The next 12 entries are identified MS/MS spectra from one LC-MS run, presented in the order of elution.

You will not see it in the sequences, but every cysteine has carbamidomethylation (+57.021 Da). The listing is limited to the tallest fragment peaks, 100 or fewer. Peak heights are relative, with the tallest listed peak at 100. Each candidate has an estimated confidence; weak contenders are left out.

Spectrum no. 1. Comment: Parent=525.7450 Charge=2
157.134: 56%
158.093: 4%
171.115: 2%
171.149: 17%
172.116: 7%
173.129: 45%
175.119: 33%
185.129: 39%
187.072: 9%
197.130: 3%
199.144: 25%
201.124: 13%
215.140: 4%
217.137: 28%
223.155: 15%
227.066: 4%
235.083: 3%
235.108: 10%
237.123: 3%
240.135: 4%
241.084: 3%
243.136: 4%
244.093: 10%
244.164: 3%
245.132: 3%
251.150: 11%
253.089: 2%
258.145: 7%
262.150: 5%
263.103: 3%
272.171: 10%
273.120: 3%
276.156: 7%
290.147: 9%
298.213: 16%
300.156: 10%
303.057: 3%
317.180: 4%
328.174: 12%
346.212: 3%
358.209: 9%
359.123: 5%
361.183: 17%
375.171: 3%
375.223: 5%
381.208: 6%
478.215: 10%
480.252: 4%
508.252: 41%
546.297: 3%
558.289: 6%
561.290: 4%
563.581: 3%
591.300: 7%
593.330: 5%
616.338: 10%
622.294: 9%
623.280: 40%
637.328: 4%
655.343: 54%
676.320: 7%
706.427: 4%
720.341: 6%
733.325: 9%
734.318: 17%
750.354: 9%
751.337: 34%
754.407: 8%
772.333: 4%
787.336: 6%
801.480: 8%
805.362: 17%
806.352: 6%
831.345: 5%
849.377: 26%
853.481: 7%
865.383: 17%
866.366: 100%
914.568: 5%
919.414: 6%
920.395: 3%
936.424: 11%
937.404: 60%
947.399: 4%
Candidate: LADQN[Deamidated]FADR
Confidence: firm
PTMs: deamidation on N5
Precursor mass error: -2.2 ppm
Explained intensity: 47%
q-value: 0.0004
Organism: Aquifex aeolicus
Order not shown by the fragments: none
Interpreted peaks:
ion	m/z
y(1)	175.12
y(2)	290.15
y(3)	361.18
y(4)	508.25
y(5)	623.28
y(6)	751.34
y(7)	866.37
y(8)	937.40
b(2)	185.13
b(3)	300.16
y(1)-17	158.09
y(2)-17	273.12
y(6)-18	733.33
y(6)-17	734.32
a(2)	157.13
int(AD)	187.07
int(N[Deamidated]F-28)	235.11
int(DQ)	244.09
int(N[Deamidated]F)	263.10
int(DQN[Deamidated])	359.12

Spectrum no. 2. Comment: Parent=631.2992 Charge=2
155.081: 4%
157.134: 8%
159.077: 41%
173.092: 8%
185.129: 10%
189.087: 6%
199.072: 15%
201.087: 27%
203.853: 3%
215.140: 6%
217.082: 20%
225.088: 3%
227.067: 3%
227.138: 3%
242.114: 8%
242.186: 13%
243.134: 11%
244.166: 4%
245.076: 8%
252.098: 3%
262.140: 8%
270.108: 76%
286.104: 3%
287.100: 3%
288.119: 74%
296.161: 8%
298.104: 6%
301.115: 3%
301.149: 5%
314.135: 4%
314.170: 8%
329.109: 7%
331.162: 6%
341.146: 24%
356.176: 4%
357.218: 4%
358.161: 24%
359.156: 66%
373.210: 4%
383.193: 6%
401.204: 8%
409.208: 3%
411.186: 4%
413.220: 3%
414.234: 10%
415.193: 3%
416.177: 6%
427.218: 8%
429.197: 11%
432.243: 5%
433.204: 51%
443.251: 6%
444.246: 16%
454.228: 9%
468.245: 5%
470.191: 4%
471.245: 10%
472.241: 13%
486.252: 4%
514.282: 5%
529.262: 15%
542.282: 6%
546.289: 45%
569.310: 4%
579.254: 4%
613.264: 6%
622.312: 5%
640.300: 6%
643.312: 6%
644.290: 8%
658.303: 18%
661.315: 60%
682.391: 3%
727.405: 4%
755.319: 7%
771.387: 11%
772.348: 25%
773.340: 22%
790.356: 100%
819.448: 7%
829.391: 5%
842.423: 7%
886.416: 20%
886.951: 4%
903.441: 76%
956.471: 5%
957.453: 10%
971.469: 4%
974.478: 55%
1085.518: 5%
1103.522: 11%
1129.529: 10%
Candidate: ASEALEDLKGDN
Confidence: firm
PTMs: none
Precursor mass error: +0.4 ppm
Explained intensity: 81%
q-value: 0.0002
Organism: Aquifex aeolicus
Order not shown by the fragments: A1-S2, K9-D11
Interpreted peaks:
ion	m/z
y(4)	433.20
y(5)	546.29
y(6)	661.32
y(6)^2	331.16
y(7)	790.36
y(8)	903.44
y(9)	974.48
y(10)	1103.52
b(2)	159.08
b(3)	288.12
b(4)	359.16
b(5)	472.24
b(8)	829.39
b(11)	1129.53
y(3)-18	287.10
y(4)-18	415.19
y(4)-17	416.18
y(5)-17	529.26
y(6)-17	644.29
y(7)-18	772.35
y(8)-17	886.42
y(9)-18	956.47
y(9)-17	957.45
y(10)-18	1085.52
b(3)-18	270.11
b(4)-18	341.15
b(5)-18	454.23
a(5)	444.25
int(AL-28)	157.13
int(EA-28)	173.09
int(AL)	185.13
int(SE-28)	189.09
int(SE-18)	199.07
int(EA)	201.09
int(LE-28)	215.14
int(SE)	217.08
int(ED-18)	227.07
int(LK)	242.19
int(LE)	243.13
int(ED)	245.08
int(EAL-18)	296.16
int(KGD)	301.15
int(EAL)	314.17
int(LED)	358.16
int(SEAL)	401.20
int(DLKG)	414.23
int(ALED)	429.20
int(LEDL)	471.25
int(EDLK)	486.25

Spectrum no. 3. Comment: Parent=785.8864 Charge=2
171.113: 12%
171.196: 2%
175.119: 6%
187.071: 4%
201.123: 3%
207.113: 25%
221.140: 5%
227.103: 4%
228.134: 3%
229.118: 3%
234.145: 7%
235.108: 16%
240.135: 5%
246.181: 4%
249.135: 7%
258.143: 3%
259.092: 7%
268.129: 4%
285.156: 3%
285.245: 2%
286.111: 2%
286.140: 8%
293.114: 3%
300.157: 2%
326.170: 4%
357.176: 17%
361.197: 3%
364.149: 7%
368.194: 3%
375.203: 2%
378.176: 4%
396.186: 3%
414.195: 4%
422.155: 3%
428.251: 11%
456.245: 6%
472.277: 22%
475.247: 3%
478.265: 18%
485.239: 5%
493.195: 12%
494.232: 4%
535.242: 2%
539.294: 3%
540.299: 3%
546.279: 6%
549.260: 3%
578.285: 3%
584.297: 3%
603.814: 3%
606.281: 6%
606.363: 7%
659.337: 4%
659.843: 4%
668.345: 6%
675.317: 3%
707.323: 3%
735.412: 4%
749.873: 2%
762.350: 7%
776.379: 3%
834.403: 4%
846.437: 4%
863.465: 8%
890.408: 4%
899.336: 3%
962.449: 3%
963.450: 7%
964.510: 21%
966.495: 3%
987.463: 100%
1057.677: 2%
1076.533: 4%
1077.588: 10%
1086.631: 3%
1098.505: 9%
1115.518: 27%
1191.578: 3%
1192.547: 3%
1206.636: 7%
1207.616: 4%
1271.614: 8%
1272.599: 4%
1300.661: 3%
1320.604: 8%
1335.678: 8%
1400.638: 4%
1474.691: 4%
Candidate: AVEGVQPQSEANWR
Confidence: firm
PTMs: none
Precursor mass error: +3.0 ppm
Explained intensity: 43%
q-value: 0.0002
Organism: Aquifex aeolicus
Order not shown by the fragments: A1-V2
Interpreted peaks:
ion	m/z
y(1)	175.12
y(2)	361.20
y(3)	475.25
y(4)	546.28
y(5)	675.32
y(6)	762.35
y(7)	890.41
y(8)	987.46
y(8)^2	494.23
y(9)	1115.52
y(11)	1271.61
y(12)	1400.64
b(2)	171.11
b(3)	300.16
b(4)	357.18
b(5)	456.25
b(6)	584.30
y(9)-17	1098.51
y(9)-18^2	549.26
b(12)-18	1192.55
a(5)	428.25
int(VEG-18)	268.13
int(GVQ)	285.16
int(VEG)	286.14
int(EGVQ)	414.20

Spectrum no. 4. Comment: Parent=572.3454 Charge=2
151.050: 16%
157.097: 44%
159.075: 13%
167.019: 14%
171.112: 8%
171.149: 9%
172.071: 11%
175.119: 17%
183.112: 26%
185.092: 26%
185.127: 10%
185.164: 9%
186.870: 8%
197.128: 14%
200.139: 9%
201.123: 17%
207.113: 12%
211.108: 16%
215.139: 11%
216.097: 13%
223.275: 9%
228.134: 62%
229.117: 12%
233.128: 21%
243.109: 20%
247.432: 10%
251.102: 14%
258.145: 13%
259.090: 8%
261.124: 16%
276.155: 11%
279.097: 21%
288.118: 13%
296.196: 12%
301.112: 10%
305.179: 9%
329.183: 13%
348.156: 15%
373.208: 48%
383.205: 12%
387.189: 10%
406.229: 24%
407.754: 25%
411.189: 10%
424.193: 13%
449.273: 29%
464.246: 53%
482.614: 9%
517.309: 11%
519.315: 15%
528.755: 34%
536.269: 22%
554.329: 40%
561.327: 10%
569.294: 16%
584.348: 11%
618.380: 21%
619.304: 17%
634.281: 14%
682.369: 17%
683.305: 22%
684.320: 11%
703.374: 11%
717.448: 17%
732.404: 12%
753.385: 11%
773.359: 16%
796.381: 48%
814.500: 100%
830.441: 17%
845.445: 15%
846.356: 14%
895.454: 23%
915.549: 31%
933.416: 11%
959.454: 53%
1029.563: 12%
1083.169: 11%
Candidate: LNTPVVITGTK as its M+1 isotope
Confidence: firm
PTMs: none
Explained intensity: 29%
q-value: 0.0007
Organism: Aquifex aeolicus
Order not shown by the fragments: L1-N2, G9-K11
Interpreted peaks:
ion	m/z
y(3)	305.18
y(4)	406.23
y(5)	519.32
y(6)	618.38
y(7)	717.45
y(8)	814.50
y(8)^2	407.75
y(9)	915.55
b(2)	228.13
b(3)	329.18
y(9)-18^2	449.27
b(2)-17	211.11
a(2)	200.14
int(PVV)	296.20
int(ITGT)	373.21

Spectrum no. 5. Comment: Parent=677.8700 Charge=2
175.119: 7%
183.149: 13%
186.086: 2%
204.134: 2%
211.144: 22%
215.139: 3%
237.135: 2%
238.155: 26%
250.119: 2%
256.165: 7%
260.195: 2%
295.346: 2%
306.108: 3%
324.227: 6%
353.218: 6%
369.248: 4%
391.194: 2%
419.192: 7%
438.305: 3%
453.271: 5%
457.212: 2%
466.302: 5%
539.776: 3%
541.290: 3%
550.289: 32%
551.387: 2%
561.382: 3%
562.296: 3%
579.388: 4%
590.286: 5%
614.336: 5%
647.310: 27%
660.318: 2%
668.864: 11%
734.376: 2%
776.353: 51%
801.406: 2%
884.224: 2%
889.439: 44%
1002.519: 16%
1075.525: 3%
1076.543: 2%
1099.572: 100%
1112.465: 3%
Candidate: [Formyl]-VKPLIEGGTQER
Confidence: good
PTMs: formylation on the N-terminus
Precursor mass error: +0.2 ppm
Explained intensity: 87%
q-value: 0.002
Organism: Aquifex aeolicus
Order not shown by the fragments: G8-E11
Interpreted peaks:
ion	m/z
y(1)	175.12
y(5)	590.29
y(6)	647.31
y(7)	776.35
y(8)	889.44
y(9)	1002.52
y(10)	1099.57
y(10)^2	550.29
y(11)^2	614.34
b(2)	256.17
b(3)	353.22
b(4)	466.30
b(5)	579.39
y(10)-18^2	541.29
b(2)-18	238.16
a(4)	438.31
a(5)	551.39
prec-18^2	668.86
int(PL-28)	183.15
int(PL)	211.14
int(PLI)	324.23
int(PLIE)	453.27

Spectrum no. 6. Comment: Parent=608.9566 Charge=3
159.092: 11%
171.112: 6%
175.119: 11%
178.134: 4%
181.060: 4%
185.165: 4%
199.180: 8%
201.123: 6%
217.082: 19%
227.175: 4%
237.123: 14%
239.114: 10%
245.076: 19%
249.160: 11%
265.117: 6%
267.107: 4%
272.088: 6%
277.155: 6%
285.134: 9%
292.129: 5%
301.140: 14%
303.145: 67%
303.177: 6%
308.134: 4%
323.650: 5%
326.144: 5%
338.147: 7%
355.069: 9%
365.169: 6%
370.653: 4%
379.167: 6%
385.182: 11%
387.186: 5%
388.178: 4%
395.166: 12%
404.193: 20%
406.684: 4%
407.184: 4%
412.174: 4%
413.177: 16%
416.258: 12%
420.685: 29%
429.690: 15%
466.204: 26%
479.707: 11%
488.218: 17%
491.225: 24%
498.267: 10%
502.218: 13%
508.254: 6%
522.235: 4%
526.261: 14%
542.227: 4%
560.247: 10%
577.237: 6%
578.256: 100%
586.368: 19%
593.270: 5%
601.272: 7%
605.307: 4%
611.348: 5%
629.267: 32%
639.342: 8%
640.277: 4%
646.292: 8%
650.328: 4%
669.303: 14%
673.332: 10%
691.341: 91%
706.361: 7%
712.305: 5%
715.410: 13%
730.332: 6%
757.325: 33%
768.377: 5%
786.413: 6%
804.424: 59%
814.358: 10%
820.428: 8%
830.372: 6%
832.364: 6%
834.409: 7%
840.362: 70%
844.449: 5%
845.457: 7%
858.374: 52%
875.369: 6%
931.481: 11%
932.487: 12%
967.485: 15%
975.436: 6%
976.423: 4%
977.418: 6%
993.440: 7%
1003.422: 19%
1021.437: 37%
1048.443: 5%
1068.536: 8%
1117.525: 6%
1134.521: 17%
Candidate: AEHGAYQTYLLSSTHF
Confidence: firm
PTMs: none
Precursor mass error: +0.1 ppm
Explained intensity: 67%
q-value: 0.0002
Organism: Aquifex aeolicus
Order not shown by the fragments: A1-H3, H15-F16
Interpreted peaks:
ion	m/z
y(2)	303.15
y(3)	404.19
y(4)	491.23
y(5)	578.26
y(6)	691.34
y(7)	804.42
y(8)	967.49
y(9)	1068.54
b(3)	338.15
b(4)	395.17
b(5)	466.20
b(6)	629.27
b(7)	757.33
b(7)^2	379.17
b(8)	858.37
b(8)^2	429.69
b(9)	1021.44
b(10)	1134.52
y(2)-18	285.13
y(5)-18	560.25
y(6)-18	673.33
y(7)-18	786.41
b(7)-17^2	370.65
b(8)-18	840.36
b(8)-18^2	420.69
b(9)-18	1003.42
b(9)-18^2	502.22
a(6)	601.27
a(9)	993.44
int(LL-28)	199.18
int(LS)	201.12
int(LL)	227.18
int(TY-28)	237.12
int(TH)	239.11
int(YL-28)	249.16
int(TY)	265.12
int(EH)	267.11
int(YL)	277.16
int(YQ)	292.13
int(STH-18)	308.13
int(STH)	326.14
int(SSTH)	413.18

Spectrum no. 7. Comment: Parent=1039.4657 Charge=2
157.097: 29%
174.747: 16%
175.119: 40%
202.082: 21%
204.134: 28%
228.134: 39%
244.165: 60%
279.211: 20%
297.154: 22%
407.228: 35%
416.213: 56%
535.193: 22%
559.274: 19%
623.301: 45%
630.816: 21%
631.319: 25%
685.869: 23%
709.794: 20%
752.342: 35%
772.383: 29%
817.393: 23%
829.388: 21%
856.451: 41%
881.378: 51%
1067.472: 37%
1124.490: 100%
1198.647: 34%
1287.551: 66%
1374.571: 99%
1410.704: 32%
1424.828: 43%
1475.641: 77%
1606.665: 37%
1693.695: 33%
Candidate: GVINSMTSYGWEESEYPK as its M+1 isotope
Confidence: firm
PTMs: none
Explained intensity: 59%
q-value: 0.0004
Organism: Aquifex aeolicus
Order not shown by the fragments: G1-V2, I3-N4, S14-E15, P17-K18
Interpreted peaks:
ion	m/z
y(2)	244.17
y(3)	407.23
y(5)	623.30
y(6)	752.34
y(7)	881.38
y(8)	1067.47
y(9)	1124.49
y(10)	1287.55
y(11)	1374.57
y(12)	1475.64
y(13)	1606.67
y(14)	1693.70
b(2)	157.10
int(NS)	202.08
int(IN)	228.13

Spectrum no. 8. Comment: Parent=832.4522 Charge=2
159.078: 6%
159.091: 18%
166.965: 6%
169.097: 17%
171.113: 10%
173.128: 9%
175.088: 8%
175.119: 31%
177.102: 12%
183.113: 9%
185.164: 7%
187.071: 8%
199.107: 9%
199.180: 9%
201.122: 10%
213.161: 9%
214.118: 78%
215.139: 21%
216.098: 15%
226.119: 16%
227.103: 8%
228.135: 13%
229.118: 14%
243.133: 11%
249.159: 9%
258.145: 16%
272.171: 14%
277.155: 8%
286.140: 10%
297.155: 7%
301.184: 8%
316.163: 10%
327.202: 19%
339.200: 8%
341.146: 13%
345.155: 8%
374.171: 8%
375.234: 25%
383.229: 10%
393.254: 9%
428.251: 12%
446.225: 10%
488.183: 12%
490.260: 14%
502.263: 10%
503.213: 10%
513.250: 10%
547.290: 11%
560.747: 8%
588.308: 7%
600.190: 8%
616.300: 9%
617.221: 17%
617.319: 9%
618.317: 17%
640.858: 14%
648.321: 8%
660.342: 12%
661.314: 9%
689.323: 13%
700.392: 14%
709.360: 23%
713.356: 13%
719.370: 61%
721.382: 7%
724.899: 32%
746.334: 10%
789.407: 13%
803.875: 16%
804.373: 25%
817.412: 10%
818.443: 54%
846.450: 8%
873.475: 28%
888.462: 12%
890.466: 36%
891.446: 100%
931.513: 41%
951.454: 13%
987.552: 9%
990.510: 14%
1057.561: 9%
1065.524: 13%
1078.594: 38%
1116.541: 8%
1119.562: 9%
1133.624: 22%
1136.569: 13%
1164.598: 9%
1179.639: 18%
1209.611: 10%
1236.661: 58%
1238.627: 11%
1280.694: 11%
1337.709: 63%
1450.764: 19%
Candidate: VNLTGTFLVTQN[Deamidated]SLR
Confidence: firm
PTMs: deamidation on N12
Precursor mass error: -2.5 ppm
Explained intensity: 35%
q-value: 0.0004
Organism: Aquifex aeolicus
Order not shown by the fragments: V1-N2, S13-L14
Interpreted peaks:
ion	m/z
y(1)	175.12
y(3)	375.23
y(4)	490.26
y(5)	618.32
y(6)	719.37
y(7)	818.44
y(8)	931.51
y(9)	1078.59
y(10)	1179.64
y(11)	1236.66
y(12)	1337.71
y(13)	1450.76
b(2)	214.12
b(3)	327.20
b(4)	428.25
y(12)-18^2	660.34

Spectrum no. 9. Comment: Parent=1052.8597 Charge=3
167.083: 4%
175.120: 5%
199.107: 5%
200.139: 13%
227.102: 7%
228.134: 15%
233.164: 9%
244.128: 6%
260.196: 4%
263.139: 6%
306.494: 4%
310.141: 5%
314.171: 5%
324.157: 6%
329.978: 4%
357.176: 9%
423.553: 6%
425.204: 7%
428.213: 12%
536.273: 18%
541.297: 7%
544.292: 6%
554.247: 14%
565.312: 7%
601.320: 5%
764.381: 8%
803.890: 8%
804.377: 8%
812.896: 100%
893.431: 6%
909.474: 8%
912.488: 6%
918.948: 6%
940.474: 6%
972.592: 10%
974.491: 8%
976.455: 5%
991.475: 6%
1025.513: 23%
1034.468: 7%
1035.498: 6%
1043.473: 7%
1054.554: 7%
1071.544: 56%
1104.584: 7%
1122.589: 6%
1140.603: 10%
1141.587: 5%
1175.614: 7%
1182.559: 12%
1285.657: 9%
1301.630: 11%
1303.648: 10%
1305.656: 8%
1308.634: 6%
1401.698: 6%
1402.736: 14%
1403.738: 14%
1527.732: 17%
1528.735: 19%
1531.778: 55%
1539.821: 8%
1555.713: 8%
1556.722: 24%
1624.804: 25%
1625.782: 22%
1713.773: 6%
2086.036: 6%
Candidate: NLEAIVYHLSYVEPPETEPPTHYESLK as its M+1 isotope
Confidence: firm
PTMs: none
Explained intensity: 59%
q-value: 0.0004
Organism: Aquifex aeolicus
Order not shown by the fragments: N1-L2, V6-S10, Y11-V12, P15-E16, T17-E18, P20-S25, L26-K27
Interpreted peaks:
ion	m/z
y(2)	260.20
y(8)	974.49
y(9)	1071.54
y(9)^2	536.27
y(11)	1301.63
y(13)	1527.73
y(14)^2	812.90
b(2)	228.13
b(3)	357.18
b(4)	428.21
b(5)	541.30
b(10)	1140.60
b(12)	1402.74
b(13)	1531.78
y(14)-18^2	803.89
y(14)-17^2	804.38
y(18)-17^2	1043.47
b(10)-18	1122.59
b(11)-18	1285.66
a(2)	200.14
int(PT)	199.11
int(EP)	227.10
int(VY)	263.14
int(LEA)	314.17
int(EPP)	324.16
int(PPET)	425.20
int(PPETE)	554.25
b(12)+i	1403.74
y(13)+i	1528.74

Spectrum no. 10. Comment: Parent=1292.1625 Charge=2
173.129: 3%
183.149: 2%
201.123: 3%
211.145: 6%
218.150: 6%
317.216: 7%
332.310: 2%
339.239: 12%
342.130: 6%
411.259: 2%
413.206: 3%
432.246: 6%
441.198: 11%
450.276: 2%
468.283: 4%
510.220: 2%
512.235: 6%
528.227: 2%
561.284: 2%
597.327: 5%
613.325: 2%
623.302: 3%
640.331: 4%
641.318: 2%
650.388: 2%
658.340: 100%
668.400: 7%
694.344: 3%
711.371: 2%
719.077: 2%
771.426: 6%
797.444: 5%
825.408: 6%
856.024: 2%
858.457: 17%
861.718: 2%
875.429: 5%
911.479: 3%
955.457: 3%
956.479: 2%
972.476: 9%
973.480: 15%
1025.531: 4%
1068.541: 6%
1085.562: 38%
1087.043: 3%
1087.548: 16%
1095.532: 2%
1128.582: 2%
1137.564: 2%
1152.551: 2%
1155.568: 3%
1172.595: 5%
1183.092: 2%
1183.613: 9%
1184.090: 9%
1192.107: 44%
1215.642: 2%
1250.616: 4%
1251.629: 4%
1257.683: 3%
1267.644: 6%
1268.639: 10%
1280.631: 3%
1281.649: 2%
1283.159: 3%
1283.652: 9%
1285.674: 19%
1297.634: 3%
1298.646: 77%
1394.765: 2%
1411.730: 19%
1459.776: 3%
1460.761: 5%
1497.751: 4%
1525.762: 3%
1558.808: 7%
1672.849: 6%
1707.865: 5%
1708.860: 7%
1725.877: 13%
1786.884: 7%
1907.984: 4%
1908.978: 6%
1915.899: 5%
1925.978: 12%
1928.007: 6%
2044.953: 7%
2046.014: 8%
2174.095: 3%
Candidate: TVPLKEENNFLPDLDSIPEDVAK
Confidence: firm
PTMs: none
Precursor mass error: -0.4 ppm
Explained intensity: 78%
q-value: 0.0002
Organism: Aquifex aeolicus
Order not shown by the fragments: T1-V2, P3-L4, P12-D13, A22-K23
Interpreted peaks:
ion	m/z
y(2)	218.15
y(3)	317.22
y(4)	432.25
y(5)	561.28
y(6)	658.34
y(7)	771.43
y(8)	858.46
y(9)	973.48
y(12)	1298.65
y(13)	1411.73
y(14)	1558.81
y(15)	1672.85
y(16)	1786.88
y(17)	1915.90
y(18)	2044.95
y(19)^2	1087.04
y(21)^2	1192.11
b(2)	201.12
b(4)	411.26
b(6)	668.40
b(7)	797.44
b(8)	911.48
b(9)	1025.53
b(10)	1172.60
b(11)	1285.67
b(13)	1497.75
b(15)	1725.88
b(17)	1925.98
b(21)^2	1183.61
y(6)-18	640.33
y(6)-17	641.32
y(9)-18	955.46
y(10)-18	1068.54
y(12)-18	1280.63
y(21)-18^2	1183.09
b(6)-18	650.39
b(10)-17	1155.57
b(11)-18	1267.64
b(11)-17	1268.64
b(15)-18	1707.87
b(15)-17	1708.86
b(17)-18	1907.98
b(17)-17	1908.98
a(2)	173.13
a(11)	1257.68
prec-18^2	1283.16
prec-17^2	1283.65
int(PL-28)	183.15
int(PL)	211.15
int(PLK)	339.24
int(PED)	342.13
int(PDLD)	441.20
int(PLKE)	468.28
int(PEDVA)	512.24
int(PDLDS)	528.23
int(PLKEE)	597.33
int(PLKEEN)	711.37

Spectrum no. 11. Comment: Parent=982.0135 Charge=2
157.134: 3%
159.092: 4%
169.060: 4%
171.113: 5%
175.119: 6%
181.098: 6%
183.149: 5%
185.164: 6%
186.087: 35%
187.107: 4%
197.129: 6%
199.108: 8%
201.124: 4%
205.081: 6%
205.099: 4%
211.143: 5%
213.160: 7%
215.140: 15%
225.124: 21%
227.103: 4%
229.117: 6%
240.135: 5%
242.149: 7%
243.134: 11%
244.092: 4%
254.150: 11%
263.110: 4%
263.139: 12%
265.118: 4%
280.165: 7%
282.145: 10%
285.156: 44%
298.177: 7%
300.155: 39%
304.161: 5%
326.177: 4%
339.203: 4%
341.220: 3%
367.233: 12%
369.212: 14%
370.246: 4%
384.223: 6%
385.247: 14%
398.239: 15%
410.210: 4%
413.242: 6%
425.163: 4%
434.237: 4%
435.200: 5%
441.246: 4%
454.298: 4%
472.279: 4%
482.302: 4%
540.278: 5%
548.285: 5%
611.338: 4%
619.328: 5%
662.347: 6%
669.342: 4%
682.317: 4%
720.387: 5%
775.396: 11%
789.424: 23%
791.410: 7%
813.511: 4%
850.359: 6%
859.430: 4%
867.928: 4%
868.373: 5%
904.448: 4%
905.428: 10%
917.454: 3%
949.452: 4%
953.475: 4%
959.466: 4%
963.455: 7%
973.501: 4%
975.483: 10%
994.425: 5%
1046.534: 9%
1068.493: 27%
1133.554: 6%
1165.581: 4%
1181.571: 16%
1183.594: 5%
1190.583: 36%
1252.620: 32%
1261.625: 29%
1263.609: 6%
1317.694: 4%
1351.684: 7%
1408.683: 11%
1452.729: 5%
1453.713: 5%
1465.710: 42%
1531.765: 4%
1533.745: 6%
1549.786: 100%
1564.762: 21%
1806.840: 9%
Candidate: GQVIVGFAGSAADGLALMER as its M+1 isotope
Confidence: firm
PTMs: none
Explained intensity: 34%
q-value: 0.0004
Organism: Aquifex aeolicus
Order not shown by the fragments: G1-Q2, G14-L15
Interpreted peaks:
ion	m/z
y(1)	175.12
y(2)	304.16
y(3)	435.20
y(4)	548.29
y(5)	619.33
y(7)	789.42
y(8)	904.45
y(9)	975.48
y(10)	1046.53
y(11)	1133.55
y(12)	1190.58
y(13)	1261.63
y(14)	1408.68
y(15)	1465.71
y(16)	1564.76
b(2)	186.09
b(3)	285.16
b(4)	398.24
b(2)-17	169.06
a(4)	370.25
int(GLA)	242.15
int(ADG)	244.09
int(QVI)	341.22

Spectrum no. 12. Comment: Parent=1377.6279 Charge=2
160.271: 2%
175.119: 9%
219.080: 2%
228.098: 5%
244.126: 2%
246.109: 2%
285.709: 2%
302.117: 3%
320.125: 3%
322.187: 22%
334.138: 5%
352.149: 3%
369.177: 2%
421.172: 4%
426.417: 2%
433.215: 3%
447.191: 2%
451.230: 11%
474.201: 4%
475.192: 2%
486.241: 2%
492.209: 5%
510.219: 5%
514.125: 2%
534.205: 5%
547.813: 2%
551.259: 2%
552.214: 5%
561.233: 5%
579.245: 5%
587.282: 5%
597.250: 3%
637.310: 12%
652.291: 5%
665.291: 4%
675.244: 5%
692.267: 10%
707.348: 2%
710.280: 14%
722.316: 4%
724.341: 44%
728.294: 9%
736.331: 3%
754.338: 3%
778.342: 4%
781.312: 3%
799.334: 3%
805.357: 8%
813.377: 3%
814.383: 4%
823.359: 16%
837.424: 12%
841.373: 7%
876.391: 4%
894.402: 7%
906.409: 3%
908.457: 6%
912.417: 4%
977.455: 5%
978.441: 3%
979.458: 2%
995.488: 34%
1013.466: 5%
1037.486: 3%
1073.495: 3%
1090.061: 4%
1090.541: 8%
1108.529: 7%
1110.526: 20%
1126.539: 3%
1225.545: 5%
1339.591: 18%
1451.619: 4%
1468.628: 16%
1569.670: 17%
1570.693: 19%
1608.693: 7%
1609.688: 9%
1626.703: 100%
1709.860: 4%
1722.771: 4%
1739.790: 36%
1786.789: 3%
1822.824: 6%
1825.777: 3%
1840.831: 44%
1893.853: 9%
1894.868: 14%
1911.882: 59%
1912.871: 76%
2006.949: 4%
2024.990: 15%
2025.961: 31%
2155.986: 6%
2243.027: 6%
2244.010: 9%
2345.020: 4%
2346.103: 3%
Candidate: GTSYTSMIATLGTENDDSAISWEFR as its M+2 isotope
Confidence: firm
PTMs: none
Explained intensity: 76%
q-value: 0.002
Organism: Aquifex aeolicus
Order not shown by the fragments: G1-S3, Y4-T5
Interpreted peaks:
ion	m/z
y(1)	175.12
y(2)	322.19
y(3)	451.23
y(4)	637.31
y(5)	724.34
y(6)	837.42
y(7)	908.46
y(8)	995.49
y(9)	1110.53
y(10)	1225.55
y(11)	1339.59
y(12)	1468.63
y(13)	1569.67
y(14)	1626.70
y(15)	1739.79
y(16)	1840.83
y(17)	1911.88
y(19)	2155.99
y(20)	2243.03
b(3)	246.11
b(5)	510.22
b(6)	597.25
b(7)	728.29
b(8)	841.37
b(9)	912.42
b(10)	1013.47
b(11)	1126.54
y(3)-18	433.22
y(12)-17	1451.62
y(14)-18	1608.69
y(14)-17	1609.69
y(15)-17	1722.77
y(16)-18	1822.82
y(17)-18	1893.85
y(17)-17	1894.87
y(18)-18	2006.95
b(3)-18	228.10
b(5)-18	492.21
b(6)-18	579.25
b(7)-18	710.28
b(8)-18	823.36
b(9)-18	894.40
b(11)-18	1108.53
a(8)	813.38
int(SM)	219.08
int(TSM-18)	302.12
int(TSM)	320.13
int(TSY-18)	334.14
int(TSY)	352.15
a(8)+i	814.38
y(17)+i	1912.87

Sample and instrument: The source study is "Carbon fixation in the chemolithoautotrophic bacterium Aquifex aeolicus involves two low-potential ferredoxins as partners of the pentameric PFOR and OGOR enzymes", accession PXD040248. Sample from Aquifex aeolicus. Shotgun proteomic profiling of the chemolithoautotrophic hyperthermophile Aquifex aeolicus grown on hydrogen, thiosulfate and CO2, to check which carbon fixation enzymes (reverse TCA cycle, putative Wood-Ljungdahl-like pathway) are produced. These two runs are duplicate total-protein extracts prepared with the S-Trap method; there is no experimental contrast. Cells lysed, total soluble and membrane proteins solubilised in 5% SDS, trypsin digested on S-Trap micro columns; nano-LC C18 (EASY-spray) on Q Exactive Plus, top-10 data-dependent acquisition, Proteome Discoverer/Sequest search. Experimental condition: strain: VF5; material: cells; medium: SME mineral medium with thiosulfate under H2/CO2; time: late exponential phase; extract: total protein extract (5% SDS), S-Trap digestion. Peptides were produced with trypsin as the protease. MS2 fragmentation method: HCD.